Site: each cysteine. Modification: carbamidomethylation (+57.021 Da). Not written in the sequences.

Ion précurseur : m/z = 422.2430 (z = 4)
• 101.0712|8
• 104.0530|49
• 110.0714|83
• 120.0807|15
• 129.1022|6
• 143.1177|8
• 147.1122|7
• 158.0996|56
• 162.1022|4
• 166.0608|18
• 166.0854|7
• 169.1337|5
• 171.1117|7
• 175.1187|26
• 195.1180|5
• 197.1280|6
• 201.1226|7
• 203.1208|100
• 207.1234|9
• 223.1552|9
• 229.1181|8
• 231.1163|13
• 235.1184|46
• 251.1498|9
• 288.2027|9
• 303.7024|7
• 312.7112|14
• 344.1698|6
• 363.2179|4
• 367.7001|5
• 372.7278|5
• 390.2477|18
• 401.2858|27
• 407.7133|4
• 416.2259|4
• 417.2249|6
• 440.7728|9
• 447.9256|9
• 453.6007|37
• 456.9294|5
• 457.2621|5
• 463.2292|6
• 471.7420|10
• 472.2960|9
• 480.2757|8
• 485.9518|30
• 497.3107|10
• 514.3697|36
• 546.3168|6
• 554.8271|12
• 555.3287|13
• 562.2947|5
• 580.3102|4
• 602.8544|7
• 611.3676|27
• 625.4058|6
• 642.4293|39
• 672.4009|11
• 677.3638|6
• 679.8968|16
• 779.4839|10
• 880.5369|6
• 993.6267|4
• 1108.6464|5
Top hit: MVPHLDLTHQILLR
Estimated probability: 99%
Mods: none
Elemental formula: C76H128N22O19S
Theoretical neutral mass: 1684.9447 Da
Error: -1.1 ppm
Cleavages seen: 12 of 13
Precursor neutral mass: 1684.943 Da
Labelled peaks: 101.0712 = immonium Q, 104.0530 = immonium M, 110.0714 = immonium H, 169.1337 = internal VP-CO, 175.1187 = y(1), 197.1280 = internal VP, 201.1226 = internal LD-CO, 203.1208 = a(2), 207.1234 = internal PH-CO, 223.1552 = internal HL-CO, 229.1181 = internal LD, 231.1163 = b(2), 235.1184 = internal PH, 251.1498 = internal HL, 288.2027 = y(2), 390.2477 = y(6) 2+, 401.2858 = y(3), 440.7728 = y(7) 2+, 453.6007 = y(11) 3+, 463.2292 = internal PHLD, 485.9518 = y(12) 3+, 497.3107 = y(8) 2+, 514.3697 = y(4), 546.3168 = y(9)-NH3 2+, 554.8271 = y(9) 2+, 555.3287 = y(9) 2+ M+1, 602.8544 = y(10)-NH3 2+, 611.3676 = y(10) 2+, 625.4058 = y(5)-NH3, 642.4293 = y(5), 677.3638 = internal PHLDLT, 679.8968 = y(11) 2+, 779.4839 = y(6), 880.5369 = y(7), 993.6267 = y(8), 1108.6464 = y(9)

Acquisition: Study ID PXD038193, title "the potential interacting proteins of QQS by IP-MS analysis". Taxon: Arabidopsis thaliana. Protein digestion was performed with trypsin. Recorded with HCD fragmentation (instrument: LTQ).